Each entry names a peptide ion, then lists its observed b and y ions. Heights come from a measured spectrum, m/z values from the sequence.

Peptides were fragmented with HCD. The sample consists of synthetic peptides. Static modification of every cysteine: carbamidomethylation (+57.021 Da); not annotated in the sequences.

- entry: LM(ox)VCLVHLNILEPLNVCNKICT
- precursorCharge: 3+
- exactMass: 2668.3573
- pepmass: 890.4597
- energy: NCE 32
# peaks
548.7857 / 100 <b9 2+>, 280.0962 / 83 <y2>, 261.1267 / 78 <b2>, 1218.5969 / 70 <y10>, 605.3278 / 64 <b10 2+>, 1008.4601 / 51 <y8>, 1096.5642 / 50 <b9>, 795.3488 / 49 <y6>, 609.8021 / 46 <y10 2+>, 1209.6482 / 42 <b10>
1451.7749 / 34 <b12>, 1322.7323 / 28 <b11>, 869.4372 / 28 <b7>, 360.1952 / 26 <b3>, 635.3181 / 24 <y5>, 982.5212 / 24 <b8>, 894.4172 / 23 <y7>, 732.3783 / 21 <b6>, 521.2752 / 10 <y4>, 633.3099 / 9 <b5>
1347.6395 / 8 <y11>, 520.2258 / 6 <b4>, 120.0655 / 5 <y1>, 393.1802 / 5 <y3>
//

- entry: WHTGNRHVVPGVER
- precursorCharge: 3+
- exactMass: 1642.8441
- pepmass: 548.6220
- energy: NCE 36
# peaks
660.8602 / 100 <y12 2+>, 175.1190 / 62 <y1>, 557.3042 / 60 <y5>, 324.1455 / 35 <b2>, 610.3364 / 29 <y11 2+>, 729.3896 / 26 <y13 2+>, 656.3726 / 23 <y6>, 892.4999 / 15 <y8>, 445.2124 / 8 <b7 2+>, 494.7466 / 7 <b8 2+>
//

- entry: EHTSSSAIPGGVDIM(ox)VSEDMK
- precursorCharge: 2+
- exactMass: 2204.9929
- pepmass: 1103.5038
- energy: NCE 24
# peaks
1393.6338 / 100 <y13>, 813.3737 / 77 <b8>, 700.2897 / 12 <b7>, 267.1088 / 8 <b2>, 1506.7179 / 7 <y14>, 629.2526 / 6 <b6>, 278.1533 / 5 <y2>, 968.4427 / 5 <y8>, 855.3586 / 4 <y7>, 1939.8987 / 4 <y19>
//

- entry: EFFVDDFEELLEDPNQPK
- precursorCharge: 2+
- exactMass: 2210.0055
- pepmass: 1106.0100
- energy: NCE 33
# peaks
583.3198 / 100 <y5>, 277.1183 / 45 <b2>, 940.4734 / 26 <y8>, 827.3893 / 25 <y7>, 698.3468 / 24 <y6>, 424.1867 / 23 <b3>, 244.1656 / 22 <y2>, 1053.5575 / 18 <y9>, 1311.6427 / 14 <y11>, 1182.6001 / 13 <y10>
1688.7650 / 7 <y14>, 1458.7111 / 7 <y12>, 753.3090 / 5 <b6>, 372.2242 / 4 <y3>, 1573.7380 / 3 <y13>, 486.2671 / 3 <y4>, 147.1128 / 3 <y1>, 523.2551 / 3 <b4>, 1158.4626 / 3 <b9>, 900.3774 / 2 <b7>
638.2820 / 2 <b5>, 1029.4200 / 2 <b8>, 1271.5466 / 1 <b10>
//

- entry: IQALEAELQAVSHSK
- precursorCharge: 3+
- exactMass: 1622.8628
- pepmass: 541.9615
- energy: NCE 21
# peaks
691.8674 / 100 <y13 2+>, 242.1499 / 25 <b2>, 755.8966 / 20 <y14 2+>, 756.3999 / 20 <y7>, 656.3488 / 11 <y12 2+>, 628.3413 / 6 <y6>, 755.3934 / 5 <b7>, 599.8068 / 5 <y11 2+>, 313.1870 / 4 <b3>, 557.3042 / 4 <y5>
458.2358 / 3 <y4>, 435.2456 / 3 <y8 2+>, 535.2855 / 3 <y10 2+>, 378.7036 / 2 <y7 2+>, 869.4839 / 1 <y8>, 234.1448 / 1 <y2>, 739.3859 / 1 <b14 2+>, 314.6743 / 1 <y6 2+>, 426.2711 / 1 <b4>, 555.3137 / 1 <b5>
626.3508 / 1 <b6>, 371.2037 / 1 <y3>, 868.4775 / 1 <b8>, 1069.5636 / 1 <y10>, 998.5266 / 1 <y9>, 499.7669 / 1 <y9 2+>, 695.8699 / 1 <b13 2+>, 1198.6062 / 1 <y11>, 1067.5731 / 1 <b10>, 147.1128 / 1 <y1>
996.5360 / 1 <b9>, 279.1557 / 1 <y5 2+>
//

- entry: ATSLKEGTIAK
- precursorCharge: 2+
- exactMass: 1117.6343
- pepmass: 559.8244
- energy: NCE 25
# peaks
473.7820 / 100 <y9 2+>, 746.4407 / 46 <y7>, 618.3457 / 45 <y6>, 524.3058 / 43 <y10 2+>, 946.5568 / 39 <y9>, 218.1499 / 36 <y2>, 147.1128 / 33 <y1>, 173.0921 / 24 <b2>, 972.5360 / 22 <b10>, 901.4989 / 21 <b9>
489.3031 / 18 <y5>, 859.5247 / 16 <y8>, 630.3457 / 12 <b6>, 788.4149 / 11 <b8>, 430.2660 / 10 <y8 2+>, 260.1241 / 9 <b3>, 373.2082 / 9 <b4>, 501.3031 / 6 <b5>, 331.2340 / 4 <y3>, 432.2816 / 3 <y4>
373.7240 / 3 <y7 2+>, 451.2531 / 3 <b9 2+>, 486.7717 / 1 <b10 2+>
//

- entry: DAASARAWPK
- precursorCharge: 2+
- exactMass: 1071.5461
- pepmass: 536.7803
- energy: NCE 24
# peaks
829.3951 / 100 <b8>, 244.1656 / 84 <y2>, 479.2669 / 51 <y9 2+>, 443.7483 / 24 <y8 2+>, 187.0713 / 20 <b2>, 815.4523 / 18 <y7>, 886.4894 / 15 <y8>, 643.3158 / 11 <b7>, 258.1085 / 9 <b3>, 728.4202 / 6 <y6>
463.7276 / 6 <b9 2+>, 415.2012 / 6 <b8 2+>, 430.2449 / 5 <y3>, 408.2298 / 4 <y7 2+>, 572.2787 / 4 <b6>, 147.1128 / 3 <y1>, 657.3831 / 3 <y5>, 345.1405 / 3 <b4>, 501.2820 / 2 <y4>, 364.7137 / 1 <y6 2+>
//

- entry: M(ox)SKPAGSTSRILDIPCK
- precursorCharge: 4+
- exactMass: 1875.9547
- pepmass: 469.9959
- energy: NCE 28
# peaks
404.1962 / 100 <y3>, 757.9034 / 67 <y14 2+>, 601.8317 / 44 <y10 2+>, 517.2803 / 37 <y4>, 551.3079 / 36 <y9 2+>, 680.8481 / 34 <b13 2+>, 673.8585 / 32 <y12 2+>, 505.6047 / 28 <y14 3+>, 645.3477 / 17 <y11 2+>, 709.3770 / 16 <y13 2+>
147.1128 / 16 <y1>, 202.6017 / 15 <y3 2+>, 307.1435 / 12 <y2>, 632.3073 / 11 <y5>, 577.3137 / 7 <y16 3+>, 548.3030 / 7 <y15 3+>, 737.3901 / 6 <b14 2+>, 566.7926 / 5 <b11 2+>, 531.2595 / 4 <b5>, 524.2801 / 4 <b15 3+>
363.1697 / 4 <b3>, 235.0747 / 4 <b2>, 623.3347 / 3 <b12 2+>, 675.3130 / 3 <b7>, 745.3913 / 2 <y6>, 507.7919 / 2 <y8 2+>, 294.6441 / 2 <b6 2+>, 1014.5765 / 2 <y8>, 401.5569 / 2 <y10 3+>
//

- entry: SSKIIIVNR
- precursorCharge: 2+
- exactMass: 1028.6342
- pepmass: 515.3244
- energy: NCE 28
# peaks
614.3984 / 100 <y5>, 727.4825 / 63 <y6>, 416.2504 / 36 <b4>, 501.3144 / 33 <y4>, 428.2924 / 27 <y7 2+>, 303.1663 / 20 <b3>, 175.1190 / 11 <y1>, 388.2303 / 11 <y3>, 529.3344 / 10 <b5>, 855.5775 / 6 <y7>
471.8084 / 5 <y8 2+>, 642.4185 / 4 <b6>, 289.1619 / 2 <y2>, 175.0713 / 2 <b2>, 741.4869 / 2 <b7>
//

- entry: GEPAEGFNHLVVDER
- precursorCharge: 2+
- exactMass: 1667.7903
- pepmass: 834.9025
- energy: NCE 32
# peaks
741.8704 / 100 <y13 2+>, 304.1616 / 75 <y2>, 1185.6011 / 25 <y10>, 617.3253 / 17 <y5>, 981.5112 / 17 <y8>, 730.4094 / 16 <y6>, 867.4683 / 15 <y7>, 518.2569 / 13 <y4>, 175.1190 / 13 <y1>, 1314.6437 / 13 <y11>
657.8255 / 11 <y11 2+>, 593.3042 / 10 <y10 2+>, 419.1885 / 10 <y3>, 1128.5796 / 8 <y9>, 1365.6433 / 8 <b13>, 693.3441 / 7 <y12 2+>, 355.1612 / 6 <b4>, 1385.6808 / 6 <y12>, 1482.7335 / 6 <y13>, 1052.4796 / 5 <b10>
284.1241 / 5 <b3>, 187.0713 / 5 <b2>, 1151.5480 / 5 <b11>, 484.2038 / 4 <b5>, 939.3955 / 4 <b9>, 541.2253 / 2 <b6>, 491.2592 / 2 <y8 2+>, 1250.6165 / 2 <b12>, 688.2937 / 2 <b7>, 806.3917 / 1 <y14 2+>
434.2378 / 1 <y7 2+>, 564.7935 / 1 <y9 2+>, 1494.6859 / 1 <b14>, 802.3366 / 1 <b8>
//